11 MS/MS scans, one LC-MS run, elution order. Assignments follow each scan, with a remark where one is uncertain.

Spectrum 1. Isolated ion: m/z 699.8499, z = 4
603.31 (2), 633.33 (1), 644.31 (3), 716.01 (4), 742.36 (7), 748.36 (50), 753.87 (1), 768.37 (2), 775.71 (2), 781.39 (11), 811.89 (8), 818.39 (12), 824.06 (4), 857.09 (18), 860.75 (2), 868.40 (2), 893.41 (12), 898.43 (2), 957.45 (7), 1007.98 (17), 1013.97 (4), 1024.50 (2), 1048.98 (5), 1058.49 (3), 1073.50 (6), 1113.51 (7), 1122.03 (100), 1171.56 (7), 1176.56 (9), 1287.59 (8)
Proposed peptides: {"NIVQVPMTKYSTFPHRSEGDYGAAK": "90%"}
Intensity explained: 83% | Order taken from the database: N1-I2, T12-F13, P14-K25
Ion assignments:
* 644.31 = y12^2
* 716.01 = y19^3
* 748.36 = y20^3
* 768.37 = y14^2
* 781.39 = y21^3
* 811.89 = y15^2
* 824.06 = y22^3
* 857.09 = y23^3
* 893.41 = y16^2
* 957.45 = y17^2
* 1007.98 = y18^2
* 1073.50 = y19^2
* 1113.51 = y20-NH3^2
* 1122.03 = y20^2
* 1171.56 = y21^2
* 1287.59 = y12

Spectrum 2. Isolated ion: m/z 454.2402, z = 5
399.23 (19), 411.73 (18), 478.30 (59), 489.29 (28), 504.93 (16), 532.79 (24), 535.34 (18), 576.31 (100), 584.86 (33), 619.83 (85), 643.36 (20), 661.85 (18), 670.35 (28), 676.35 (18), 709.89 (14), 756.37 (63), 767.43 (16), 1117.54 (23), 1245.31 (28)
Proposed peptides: {"LMKAQALGDTSSLEFMRGRR": "90%"}
Intensity explained: 54% | Order taken from the database: L1-A6, G8-D9, L13-E14, F15-R20
Ion assignments:
* 411.73 = y6^2
* 532.79 = y8^2
* 576.31 = y9^2
* 619.83 = y10^2
* 643.36 = b6
* 670.35 = y11^2
* 756.37 = y13^2

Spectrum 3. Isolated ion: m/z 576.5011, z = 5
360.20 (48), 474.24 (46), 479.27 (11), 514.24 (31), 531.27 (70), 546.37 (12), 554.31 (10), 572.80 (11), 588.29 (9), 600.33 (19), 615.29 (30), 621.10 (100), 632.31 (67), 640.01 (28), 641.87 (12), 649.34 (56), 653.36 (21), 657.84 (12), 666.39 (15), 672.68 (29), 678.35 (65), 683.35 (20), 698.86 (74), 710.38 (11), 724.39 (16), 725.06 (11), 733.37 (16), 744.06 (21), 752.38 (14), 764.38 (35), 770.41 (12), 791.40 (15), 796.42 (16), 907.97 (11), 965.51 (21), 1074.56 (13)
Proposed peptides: {"AFVVHELKDDLGKGGHELSLTTGNAGGR": "90%"}
Intensity explained: 47% | Order taken from the database: A1-H5, L7-H16, E17-L18, A25-R28
Ion assignments:
* 360.20 = y4
* 474.24 = y5
* 514.24 = y6-NH3
* 531.27 = y6
* 554.31 = b5
* 588.29 = y12^2
* 615.29 = y7-NH3
* 632.31 = y7
* 649.34 = b18^3
* 678.35 = b19^3
* 683.35 = b6
* 733.37 = y8
* 907.97 = b17-H2O^2

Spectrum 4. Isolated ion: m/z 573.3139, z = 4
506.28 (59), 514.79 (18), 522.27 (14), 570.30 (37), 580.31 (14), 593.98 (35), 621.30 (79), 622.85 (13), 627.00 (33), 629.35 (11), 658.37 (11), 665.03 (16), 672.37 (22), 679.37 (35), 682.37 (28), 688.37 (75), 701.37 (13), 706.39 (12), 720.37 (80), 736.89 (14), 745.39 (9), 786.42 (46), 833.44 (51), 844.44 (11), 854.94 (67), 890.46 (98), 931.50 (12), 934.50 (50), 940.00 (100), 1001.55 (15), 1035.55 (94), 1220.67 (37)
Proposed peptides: {"NIAIVAHVDHGKTTLVDSMLR": "99%"}
Intensity explained: 82% | Order taken from the database: N1-I2, A3-I4, G11-K12, S18-R21
Ion assignments:
* 506.28 = y4
* 570.30 = y15^3
* 593.98 = y16^3
* 621.30 = y5
* 627.00 = y17^3
* 679.37 = y12^2
* 688.37 = y19^3
* 720.37 = y6
* 736.89 = y13^2
* 786.42 = y14^2
* 833.44 = y7
* 854.94 = y15^2
* 890.46 = y16^2
* 934.50 = y8
* 940.00 = y17^2
* 1035.55 = y9
* 1220.67 = y11

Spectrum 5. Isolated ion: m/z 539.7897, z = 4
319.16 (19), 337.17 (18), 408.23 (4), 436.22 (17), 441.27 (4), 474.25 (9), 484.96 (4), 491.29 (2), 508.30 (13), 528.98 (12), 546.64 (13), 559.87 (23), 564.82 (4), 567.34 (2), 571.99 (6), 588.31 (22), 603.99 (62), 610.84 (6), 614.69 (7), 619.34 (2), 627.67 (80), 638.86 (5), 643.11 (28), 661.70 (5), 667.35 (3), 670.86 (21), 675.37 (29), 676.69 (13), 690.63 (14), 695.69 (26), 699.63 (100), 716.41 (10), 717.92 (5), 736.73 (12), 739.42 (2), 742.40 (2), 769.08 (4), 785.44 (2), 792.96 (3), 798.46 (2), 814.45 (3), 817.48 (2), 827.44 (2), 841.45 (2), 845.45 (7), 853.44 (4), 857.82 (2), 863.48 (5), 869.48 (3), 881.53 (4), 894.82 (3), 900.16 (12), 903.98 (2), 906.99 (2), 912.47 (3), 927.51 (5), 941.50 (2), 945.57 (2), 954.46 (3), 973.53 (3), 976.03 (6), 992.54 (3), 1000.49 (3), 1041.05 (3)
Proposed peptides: not identified

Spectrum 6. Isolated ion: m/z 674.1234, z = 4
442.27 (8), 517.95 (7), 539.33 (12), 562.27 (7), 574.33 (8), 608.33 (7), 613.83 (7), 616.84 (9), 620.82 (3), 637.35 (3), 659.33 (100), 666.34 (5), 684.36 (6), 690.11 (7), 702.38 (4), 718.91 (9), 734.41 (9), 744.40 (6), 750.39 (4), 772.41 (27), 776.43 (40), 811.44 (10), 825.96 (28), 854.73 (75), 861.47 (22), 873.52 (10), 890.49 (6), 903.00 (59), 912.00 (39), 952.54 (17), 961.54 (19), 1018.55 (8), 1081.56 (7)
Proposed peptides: {"ALAALKGKDRVTPDDVATVIPNC[Carbamidomethyl]LR": "90%"}
Intensity explained: 65% | Order taken from the database: A1-D14, N22-R25
Ion assignments:
* 517.95 = b15^3
* 562.27 = y4
* 608.33 = b18^3
* 620.82 = y11-NH3^2
* 659.33 = y5
* 718.91 = b14^2
* 772.41 = y6
* 776.43 = b15^2
* 825.96 = b16^2
* 861.47 = b17^2
* 903.00 = b18-H2O^2
* 912.00 = b18^2
* 952.54 = b19-H2O^2
* 961.54 = b19^2

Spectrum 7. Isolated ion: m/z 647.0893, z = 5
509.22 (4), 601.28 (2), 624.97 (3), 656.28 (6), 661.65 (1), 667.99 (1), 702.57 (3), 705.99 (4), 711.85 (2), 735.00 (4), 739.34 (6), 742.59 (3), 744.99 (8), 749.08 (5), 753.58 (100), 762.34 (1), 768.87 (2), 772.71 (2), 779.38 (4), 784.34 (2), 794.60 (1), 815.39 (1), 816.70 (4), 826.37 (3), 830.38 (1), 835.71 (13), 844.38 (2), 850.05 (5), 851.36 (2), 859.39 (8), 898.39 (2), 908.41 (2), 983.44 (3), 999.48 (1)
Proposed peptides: {"GYGFVRFGDENERSRAMTEMNGAFC[Carbamidomethyl]SSR": "90%"}
Intensity explained: 27% | Order taken from the database: G1-R6, F7-D9, E10-E19, C25-R28
Ion assignments:
* 509.22 = y4
* 656.28 = y5
* 735.00 = b19^3
* 744.99 = y19^3
* 784.34 = y7
* 816.70 = b21^3
* 835.71 = b22^3
* 851.36 = y22^3
* 859.39 = b23^3
* 898.39 = y8
* 908.41 = b24^3
* 999.48 = b9

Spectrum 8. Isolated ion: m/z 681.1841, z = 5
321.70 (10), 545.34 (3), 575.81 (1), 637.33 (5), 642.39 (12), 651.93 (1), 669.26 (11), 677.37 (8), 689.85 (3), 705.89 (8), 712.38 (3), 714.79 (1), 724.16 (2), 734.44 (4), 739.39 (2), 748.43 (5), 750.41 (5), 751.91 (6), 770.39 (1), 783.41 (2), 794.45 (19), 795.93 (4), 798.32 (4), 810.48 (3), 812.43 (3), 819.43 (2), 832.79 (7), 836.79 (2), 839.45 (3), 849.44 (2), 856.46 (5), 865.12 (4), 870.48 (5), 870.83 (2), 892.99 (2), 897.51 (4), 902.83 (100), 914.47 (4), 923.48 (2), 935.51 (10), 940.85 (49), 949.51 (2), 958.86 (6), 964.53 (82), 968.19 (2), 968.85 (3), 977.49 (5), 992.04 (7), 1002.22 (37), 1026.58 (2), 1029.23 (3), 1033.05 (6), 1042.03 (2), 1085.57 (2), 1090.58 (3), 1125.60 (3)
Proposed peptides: {"VINALANPIDGRGKISASESRLIESPAPGIISR": "99%"}
Intensity explained: 73% | Species: Arabidopsis thaliana | Order taken from the database: V1-A4, G11-K14, S16-A17, S18-E19, S20-I23, P26-A27, G29-R33
Ion assignments:
* 321.70 = y6^2
* 545.34 = y5
* 642.39 = y6
* 748.43 = y14^2
* 794.45 = y23^3
* 810.48 = y8
* 832.79 = y24^3
* 856.46 = y16^2
* 870.48 = y25^3
* 897.51 = y9
* 902.83 = y26^3
* 935.51 = y18^2
* 940.85 = y27^3
* 964.53 = y28^3
* 992.04 = y19^2
* 1002.22 = y29^3
* 1026.58 = y10

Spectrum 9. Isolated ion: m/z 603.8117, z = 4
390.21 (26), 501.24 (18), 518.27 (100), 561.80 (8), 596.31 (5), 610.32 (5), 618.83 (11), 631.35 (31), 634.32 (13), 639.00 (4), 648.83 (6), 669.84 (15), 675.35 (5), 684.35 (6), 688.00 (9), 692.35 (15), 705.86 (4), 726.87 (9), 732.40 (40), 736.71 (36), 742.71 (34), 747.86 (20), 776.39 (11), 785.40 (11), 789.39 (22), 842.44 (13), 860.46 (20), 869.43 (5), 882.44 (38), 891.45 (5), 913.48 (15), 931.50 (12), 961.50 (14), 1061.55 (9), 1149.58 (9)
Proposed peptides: {"SVSDADIRKYQAFAQTLQQSR": "90%"}
Intensity explained: 62% | Order taken from the database: S1-V2, S3-D4, A5-F13, Q19-R21
Ion assignments:
* 390.21 = y3
* 501.24 = y4-NH3
* 518.27 = y4
* 631.35 = y5
* 675.35 = y17^3
* 732.40 = y6
* 742.71 = y19^3
* 776.39 = y13-NH3^2
* 842.44 = y7-H2O
* 860.46 = y7
* 882.44 = b16-H2O^2
* 891.45 = b16^2
* 913.48 = y8-H2O
* 931.50 = y8
* 1061.55 = y9-NH3

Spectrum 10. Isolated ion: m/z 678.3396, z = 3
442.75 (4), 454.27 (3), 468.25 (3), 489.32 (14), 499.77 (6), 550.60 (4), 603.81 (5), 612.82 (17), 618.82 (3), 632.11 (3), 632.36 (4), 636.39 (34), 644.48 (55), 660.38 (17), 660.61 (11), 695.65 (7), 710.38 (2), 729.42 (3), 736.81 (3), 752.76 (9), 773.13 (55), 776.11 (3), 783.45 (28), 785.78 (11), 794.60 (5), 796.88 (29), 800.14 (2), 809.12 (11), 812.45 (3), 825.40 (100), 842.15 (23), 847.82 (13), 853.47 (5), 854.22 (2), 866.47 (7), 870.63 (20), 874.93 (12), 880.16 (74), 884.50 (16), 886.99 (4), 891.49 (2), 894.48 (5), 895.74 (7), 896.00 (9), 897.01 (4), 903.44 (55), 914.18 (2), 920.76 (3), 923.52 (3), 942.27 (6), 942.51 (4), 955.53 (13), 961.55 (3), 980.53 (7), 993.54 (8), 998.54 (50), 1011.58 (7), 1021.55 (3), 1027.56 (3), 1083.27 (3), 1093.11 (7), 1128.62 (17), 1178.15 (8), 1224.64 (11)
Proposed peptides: {"GAVGVGPMQWDERVAAYAR": "90%"}
Intensity explained: 23% | Order taken from the database: G1-V3, P7-Q9, W10-R19
Ion assignments:
* 618.82 = y10^2
* 796.88 = y13^2
* 825.40 = y14^2
* 874.93 = y15^2
* 903.44 = y16^2

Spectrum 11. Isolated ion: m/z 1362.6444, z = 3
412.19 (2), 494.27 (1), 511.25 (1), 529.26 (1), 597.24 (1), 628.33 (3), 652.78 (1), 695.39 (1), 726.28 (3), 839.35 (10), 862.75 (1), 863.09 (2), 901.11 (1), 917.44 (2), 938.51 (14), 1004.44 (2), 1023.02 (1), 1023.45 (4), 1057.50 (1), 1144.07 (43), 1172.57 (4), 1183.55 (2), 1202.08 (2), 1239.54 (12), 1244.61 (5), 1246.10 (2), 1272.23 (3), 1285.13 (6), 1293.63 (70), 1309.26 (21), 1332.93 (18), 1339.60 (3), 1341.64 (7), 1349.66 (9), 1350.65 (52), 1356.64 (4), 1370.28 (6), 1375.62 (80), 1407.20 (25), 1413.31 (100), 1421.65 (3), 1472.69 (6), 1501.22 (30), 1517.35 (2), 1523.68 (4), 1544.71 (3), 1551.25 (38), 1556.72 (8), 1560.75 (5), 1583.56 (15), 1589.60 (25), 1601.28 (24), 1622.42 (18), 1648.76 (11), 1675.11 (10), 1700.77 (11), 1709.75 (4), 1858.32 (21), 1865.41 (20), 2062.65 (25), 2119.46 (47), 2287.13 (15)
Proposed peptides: no reliable match

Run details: The sample derives from Arabidopsis thaliana. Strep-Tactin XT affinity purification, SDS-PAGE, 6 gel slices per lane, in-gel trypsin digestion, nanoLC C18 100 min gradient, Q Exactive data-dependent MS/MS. Sample details: material: rosette leaf, StrepTactin affinity eluate. Digestion protease: trypsin. MS instrument: Q Exactive.